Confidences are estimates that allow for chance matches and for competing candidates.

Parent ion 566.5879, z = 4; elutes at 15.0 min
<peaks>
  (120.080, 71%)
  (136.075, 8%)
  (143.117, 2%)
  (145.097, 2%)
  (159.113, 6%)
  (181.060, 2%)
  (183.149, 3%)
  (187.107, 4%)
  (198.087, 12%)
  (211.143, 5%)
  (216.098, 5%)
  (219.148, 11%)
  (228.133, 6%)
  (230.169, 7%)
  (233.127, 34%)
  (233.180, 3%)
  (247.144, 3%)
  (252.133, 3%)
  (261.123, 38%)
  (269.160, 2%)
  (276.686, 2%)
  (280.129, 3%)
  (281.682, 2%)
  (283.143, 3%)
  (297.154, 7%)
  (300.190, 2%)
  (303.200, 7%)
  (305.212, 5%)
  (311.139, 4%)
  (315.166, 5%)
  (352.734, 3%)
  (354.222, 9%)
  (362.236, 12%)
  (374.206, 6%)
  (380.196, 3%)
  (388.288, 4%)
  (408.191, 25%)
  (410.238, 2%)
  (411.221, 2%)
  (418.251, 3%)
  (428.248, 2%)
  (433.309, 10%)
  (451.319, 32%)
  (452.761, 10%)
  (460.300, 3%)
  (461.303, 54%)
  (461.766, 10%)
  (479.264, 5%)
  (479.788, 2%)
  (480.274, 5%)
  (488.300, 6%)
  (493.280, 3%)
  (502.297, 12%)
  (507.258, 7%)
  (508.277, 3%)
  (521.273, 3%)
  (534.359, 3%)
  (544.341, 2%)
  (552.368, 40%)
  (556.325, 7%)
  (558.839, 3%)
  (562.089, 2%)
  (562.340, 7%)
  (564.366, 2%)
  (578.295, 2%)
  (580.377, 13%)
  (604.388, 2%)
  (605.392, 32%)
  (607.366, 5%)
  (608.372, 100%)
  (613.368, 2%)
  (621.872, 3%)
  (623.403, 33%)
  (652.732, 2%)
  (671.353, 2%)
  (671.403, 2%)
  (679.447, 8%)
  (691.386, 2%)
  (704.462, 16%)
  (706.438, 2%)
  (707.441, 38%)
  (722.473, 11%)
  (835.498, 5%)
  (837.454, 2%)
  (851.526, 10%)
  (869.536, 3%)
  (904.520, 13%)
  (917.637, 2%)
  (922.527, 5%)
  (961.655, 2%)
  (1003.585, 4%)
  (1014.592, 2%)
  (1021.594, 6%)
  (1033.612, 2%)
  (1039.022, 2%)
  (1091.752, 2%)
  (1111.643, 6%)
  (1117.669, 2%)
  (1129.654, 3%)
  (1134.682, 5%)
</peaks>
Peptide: (tmtpro)-GVFVQSVLPYFVATK(tmtpro)
Chance of being right: 0.99
Monoisotopic mass: 2262.3273 Da
Error: -2.1 ppm
Intensity explained: 84%
From protein: Very-long-chain 3-oxoacyl-CoA reductase (HSD17B12, Q53GQ0)
Position in protein: 224-238
Species: Homo sapiens
Stretches of unproven order: P9-Y10
Explained peaks: 120.080 imm(F), 136.075 imm(Y), 159.113 SV-CO internal, 183.149 LP-CO internal, 187.107 SV internal, 198.087 QS-H2O internal, 211.143 LP internal, 216.098 QS internal, 219.148 VF-CO internal, 228.133 VQ internal, 233.127 PY-CO internal, 247.144 VF internal, 261.123 PY internal, 276.686 y2 2+, 283.143 YF-CO internal, 297.154 VQS-H2O internal, 300.190 SVL internal, 303.200 y3-H2O 2+, 305.212 cleaved tag, 311.139 YF internal, 315.166 VQS internal, 352.734 y4-H2O 2+, 362.236 b1, 374.206 LPY internal, 408.191 PYF internal, 428.248 QSVL internal, 433.309 a2, 451.319 y1, 461.303 b2, 507.258 PYFV internal, 521.273 LPYF internal, 534.359 y2-H2O, 552.368 y2, 556.325 y7-H2O 2+, 562.089 prec-H2O 4+, 578.295 PYFVA internal, 580.377 a3, 605.392 y3-H2O, 608.372 b3, 613.368 y8-NH3 2+, 621.872 y8 2+, 623.403 y3, 671.403 y9 2+, 679.447 a4, 704.462 y4-H2O, 707.441 b4, 722.473 y4, 835.498 b5, 851.526 y5-H2O, 869.536 y5, 904.520 b6-H2O, 922.527 b6, 1003.585 b7-H2O, 1014.592 y6-H2O, 1021.594 b7, 1111.643 y7-H2O, 1117.669 b8-NH3, 1129.654 y7, 1134.682 b8

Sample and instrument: The sample analysed here came from Homo sapiens. Recorded for this sample: run type: fraction series; material: spinal cord tissue; extract: high-pH reversed-phase peptide fraction; fraction: 57. Digestion of the proteins employed trypsin. The measurements used Orbitrap Astral as the mass spectrometer and HCD for fragmentation.